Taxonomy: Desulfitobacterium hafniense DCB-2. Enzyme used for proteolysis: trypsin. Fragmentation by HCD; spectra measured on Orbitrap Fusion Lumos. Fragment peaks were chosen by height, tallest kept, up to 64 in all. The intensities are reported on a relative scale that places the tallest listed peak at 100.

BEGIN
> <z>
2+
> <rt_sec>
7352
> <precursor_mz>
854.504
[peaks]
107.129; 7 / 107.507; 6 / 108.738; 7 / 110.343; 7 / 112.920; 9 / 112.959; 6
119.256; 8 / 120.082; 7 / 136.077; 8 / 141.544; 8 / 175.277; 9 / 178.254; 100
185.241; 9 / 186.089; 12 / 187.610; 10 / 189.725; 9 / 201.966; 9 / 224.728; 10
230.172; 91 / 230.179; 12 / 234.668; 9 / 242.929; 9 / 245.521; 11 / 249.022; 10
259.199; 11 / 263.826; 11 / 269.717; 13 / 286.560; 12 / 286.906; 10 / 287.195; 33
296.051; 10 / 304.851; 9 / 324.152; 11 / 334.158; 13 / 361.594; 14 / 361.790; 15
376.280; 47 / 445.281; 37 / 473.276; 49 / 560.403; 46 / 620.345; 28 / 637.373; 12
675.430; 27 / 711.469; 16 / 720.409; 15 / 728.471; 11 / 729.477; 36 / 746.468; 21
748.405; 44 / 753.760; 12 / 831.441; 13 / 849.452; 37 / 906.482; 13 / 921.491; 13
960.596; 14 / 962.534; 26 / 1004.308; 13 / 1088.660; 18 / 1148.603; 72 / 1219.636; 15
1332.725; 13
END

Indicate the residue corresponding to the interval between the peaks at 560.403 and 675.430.
The difference is 115.027, which corresponds to aspartate (D), residue mass 115.027.

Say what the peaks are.
y(1) (376.280), y(3) (560.403), y(4) (675.430), y(5) (746.468), y(7) (960.596), y(8) (1088.660), b(1) (287.195), b(2) (473.276), b(3) (620.345), b(4) (748.405), b(5) (849.452), b(6) (962.534), b(8) (1148.603), b(9) (1219.636), b(10) (1332.725), b(5)-H2O (831.441), a(1) (259.199), a(2) (445.281), a(4) (720.409), internal-WF (334.158), Imm-F (120.082), intact tag (230.172)

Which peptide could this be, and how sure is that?
1. (+229.16)-GWFQTIADALK(+229.16) 99%

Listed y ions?
y1, y3, y4, y5, y7 and y8.

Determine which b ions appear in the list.
b1, b2, b3, b4, b5, b6, b8, b9 and b10.